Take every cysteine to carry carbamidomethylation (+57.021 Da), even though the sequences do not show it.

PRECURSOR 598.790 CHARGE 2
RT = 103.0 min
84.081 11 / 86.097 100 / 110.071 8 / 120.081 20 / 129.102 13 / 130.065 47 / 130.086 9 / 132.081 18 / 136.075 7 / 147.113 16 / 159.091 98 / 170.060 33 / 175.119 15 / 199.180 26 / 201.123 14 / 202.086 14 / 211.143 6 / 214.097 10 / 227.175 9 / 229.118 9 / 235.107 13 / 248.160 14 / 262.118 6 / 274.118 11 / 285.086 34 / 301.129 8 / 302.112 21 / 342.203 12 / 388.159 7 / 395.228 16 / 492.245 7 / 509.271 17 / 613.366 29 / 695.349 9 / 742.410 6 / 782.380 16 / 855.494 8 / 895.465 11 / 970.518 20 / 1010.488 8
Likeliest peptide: WDLSWNFTK, confident
Formula: C58H77N13O15; Monoisotopic mass: 1195.5662 Da; Backbone bonds with an ion: 8 of 8; Order not fixed by the main ion series: none
Marked peaks:
84.081 11 <immonium K-NH3> / 86.097 100 <immonium L/I> / 110.071 8 <unknown> / 120.081 20 <immonium F> / 129.102 13 <y(1)-H2O> / 130.065 47 <unknown> / 130.086 9 <y(1)-NH3> / 132.081 18 <unknown> / 136.075 7 <unknown> / 147.113 16 <y(1)> / 159.091 98 <immonium W> / 170.060 33 <unknown> / 175.119 15 <unknown> / 199.180 26 <unknown> / 201.123 14 <internal LS> / 202.086 14 <unknown> / 211.143 6 <unknown> / 214.097 10 <unknown> / 227.175 9 <unknown> / 229.118 9 <internal DL> / 235.107 13 <unknown> / 248.160 14 <y(2)> / 262.118 6 <internal NF> / 274.118 11 <a(2)> / 285.086 34 <unknown> / 301.129 8 <internal WN> / 302.112 21 <b(2)> / 342.203 12 <unknown> / 388.159 7 <internal SWN> / 395.228 16 <y(3)> / 492.245 7 <y(4)-NH3> / 509.271 17 <y(4)> / 613.366 29 <unknown> / 695.349 9 <y(5)> / 742.410 6 <unknown> / 782.380 16 <y(6)> / 855.494 8 <unknown> / 895.465 11 <y(7)> / 970.518 20 <unknown> / 1010.488 8 <y(8)>

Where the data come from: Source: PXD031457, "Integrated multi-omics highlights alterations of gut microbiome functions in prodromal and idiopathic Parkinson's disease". Proteolysis was carried out with trypsin. These spectra were measured on Q Exactive HF.